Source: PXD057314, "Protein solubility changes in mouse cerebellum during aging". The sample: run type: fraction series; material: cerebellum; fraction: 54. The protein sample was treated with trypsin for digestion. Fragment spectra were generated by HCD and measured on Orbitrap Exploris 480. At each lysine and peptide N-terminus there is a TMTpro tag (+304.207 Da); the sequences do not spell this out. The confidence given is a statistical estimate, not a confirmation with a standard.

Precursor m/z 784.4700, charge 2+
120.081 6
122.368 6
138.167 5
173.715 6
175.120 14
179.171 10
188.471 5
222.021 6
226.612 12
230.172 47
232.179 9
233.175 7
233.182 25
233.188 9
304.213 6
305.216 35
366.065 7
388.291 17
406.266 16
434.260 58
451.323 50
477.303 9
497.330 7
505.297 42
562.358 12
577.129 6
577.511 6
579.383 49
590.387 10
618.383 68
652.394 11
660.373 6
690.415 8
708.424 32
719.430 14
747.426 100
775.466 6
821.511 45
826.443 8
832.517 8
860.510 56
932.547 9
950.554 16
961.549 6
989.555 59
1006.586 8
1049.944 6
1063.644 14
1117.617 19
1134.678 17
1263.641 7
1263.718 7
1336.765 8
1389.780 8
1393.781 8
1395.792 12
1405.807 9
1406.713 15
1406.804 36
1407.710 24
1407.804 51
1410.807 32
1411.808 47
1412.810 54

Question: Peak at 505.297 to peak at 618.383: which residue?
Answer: That is a gap of 113.086, so it matches leucine or isoleucine (L/I) (residue mass 113.084).

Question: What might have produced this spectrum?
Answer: EALELEQK
Match confidence: firm
Competing matches: -

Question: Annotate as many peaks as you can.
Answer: {"y1 +K": 451.323, "y2 +Q": 579.383, "y3 +E": 708.424, "y4 +L": 821.511, "y5 +E": 950.554, "y6 +L": 1063.644, "y7 +A": 1134.678, "b1 +E": 434.260, "b2 +A": 505.297, "b3 +L": 618.383, "b4 +E": 747.426, "b5 +L": 860.510, "b6 +E": 989.555, "b7 +Q": 1117.617, "y2-NH3": 562.358, "y3-H2O": 690.415, "y5-H2O": 932.547, "a1": 406.266, "a2": 477.303, "a3": 590.387, "a4": 719.430, "a5": 832.517, "parent-H2O 2+": 775.466, "intact tag": 305.216}